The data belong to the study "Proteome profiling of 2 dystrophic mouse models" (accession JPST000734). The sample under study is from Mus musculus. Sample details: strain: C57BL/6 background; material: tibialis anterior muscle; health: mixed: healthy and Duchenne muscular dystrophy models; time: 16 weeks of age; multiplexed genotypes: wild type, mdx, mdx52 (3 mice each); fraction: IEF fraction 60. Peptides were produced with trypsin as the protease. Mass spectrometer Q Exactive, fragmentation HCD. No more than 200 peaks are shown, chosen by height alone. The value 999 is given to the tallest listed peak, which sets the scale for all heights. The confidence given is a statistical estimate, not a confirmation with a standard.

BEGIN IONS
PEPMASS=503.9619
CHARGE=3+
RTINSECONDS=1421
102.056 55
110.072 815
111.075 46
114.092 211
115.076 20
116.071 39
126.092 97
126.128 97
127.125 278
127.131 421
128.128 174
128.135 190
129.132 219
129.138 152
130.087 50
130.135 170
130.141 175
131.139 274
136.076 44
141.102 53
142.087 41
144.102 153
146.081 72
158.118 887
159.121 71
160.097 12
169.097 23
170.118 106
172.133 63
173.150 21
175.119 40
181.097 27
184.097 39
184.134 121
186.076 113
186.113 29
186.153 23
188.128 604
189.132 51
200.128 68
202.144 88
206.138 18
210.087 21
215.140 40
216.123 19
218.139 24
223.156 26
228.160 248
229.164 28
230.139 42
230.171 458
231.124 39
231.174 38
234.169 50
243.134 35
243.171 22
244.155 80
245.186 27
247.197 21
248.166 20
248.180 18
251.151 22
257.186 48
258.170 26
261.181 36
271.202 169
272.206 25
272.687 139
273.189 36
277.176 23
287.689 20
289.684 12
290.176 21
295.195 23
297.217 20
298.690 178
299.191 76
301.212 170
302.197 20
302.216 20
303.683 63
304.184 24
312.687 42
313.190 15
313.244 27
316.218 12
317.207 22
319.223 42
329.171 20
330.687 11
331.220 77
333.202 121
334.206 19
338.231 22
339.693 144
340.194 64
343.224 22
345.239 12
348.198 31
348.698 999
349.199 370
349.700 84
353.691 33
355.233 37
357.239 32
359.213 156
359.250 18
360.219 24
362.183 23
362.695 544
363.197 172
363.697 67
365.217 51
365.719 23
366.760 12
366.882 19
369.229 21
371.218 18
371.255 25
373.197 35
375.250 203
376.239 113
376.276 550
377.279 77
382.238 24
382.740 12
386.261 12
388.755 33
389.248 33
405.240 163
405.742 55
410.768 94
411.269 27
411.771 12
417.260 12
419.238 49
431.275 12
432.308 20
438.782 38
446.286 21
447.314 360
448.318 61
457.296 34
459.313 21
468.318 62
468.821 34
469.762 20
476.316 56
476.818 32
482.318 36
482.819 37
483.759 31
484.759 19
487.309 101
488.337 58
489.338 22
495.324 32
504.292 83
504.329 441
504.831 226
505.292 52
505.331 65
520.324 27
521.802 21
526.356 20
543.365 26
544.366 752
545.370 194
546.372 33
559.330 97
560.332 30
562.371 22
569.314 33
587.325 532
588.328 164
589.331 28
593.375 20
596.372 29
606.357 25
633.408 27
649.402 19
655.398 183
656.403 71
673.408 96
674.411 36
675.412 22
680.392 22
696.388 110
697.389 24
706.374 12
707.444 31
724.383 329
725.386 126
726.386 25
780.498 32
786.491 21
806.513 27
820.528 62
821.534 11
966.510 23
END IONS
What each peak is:
376.276 → y(1)+
447.314 → y(2)+
544.366 → y(3)+
272.687 → y(3)++
673.408 → y(4)+
786.491 → y(5)+
359.213 → b(1)+
587.325 → b(2)+
724.383 → b(3)+
362.695 → b(3)++
419.238 → b(4)++
966.510 → b(5)+
483.759 → b(5)++
359.250 → y(1)-NH3+
526.356 → y(3)-H2O+
655.398 → y(4)-H2O+
569.314 → b(2)-H2O+
706.374 → b(3)-H2O+
353.691 → b(3)-H2O++
331.220 → a(1)+
559.330 → a(2)+
696.388 → a(3)+
102.056 → immonium E
110.072 → immonium H
230.171 → intact tag
126.128 → reporter ion
127.125 → reporter ion
127.131 → reporter ion
128.128 → reporter ion
128.135 → reporter ion
129.132 → reporter ion
129.138 → reporter ion
130.135 → reporter ion
130.141 → reporter ion
131.139 → reporter ion
111.075 → immonium H M+1
231.174 → intact tag M+1
273.189 → y(3)++ M+1
360.219 → b(1)+ M+1
363.197 → b(3)++ M+1
363.697 → b(3)++ M+2
377.279 → y(1)+ M+1
448.318 → y(2)+ M+1
545.370 → y(3)+ M+1
546.372 → y(3)+ M+2
560.332 → a(2)+ M+1
588.328 → b(2)+ M+1
589.331 → b(2)+ M+2
656.403 → y(4)-H2O+ M+1
674.411 → y(4)+ M+1
675.412 → y(4)+ M+2
697.389 → a(3)+ M+1
725.386 → b(3)+ M+1
726.386 → b(3)+ M+2
Peptide call: [+229.1629]-EK[+100.0160]HIEPAK[+229.1629], 0.90
Modified residues: a TMT 6/10/11-plex tag on the N-terminus, succinylation on K2 and a TMT 6/10/11-plex tag on K8; Formula: C62[13C]8H114N14[15N]2O20; Calculated monoisotopic mass: 1508.8604 Da; Error: +2.3 ppm; Bond coverage: 7 of 7; Residues the ladder does not order: none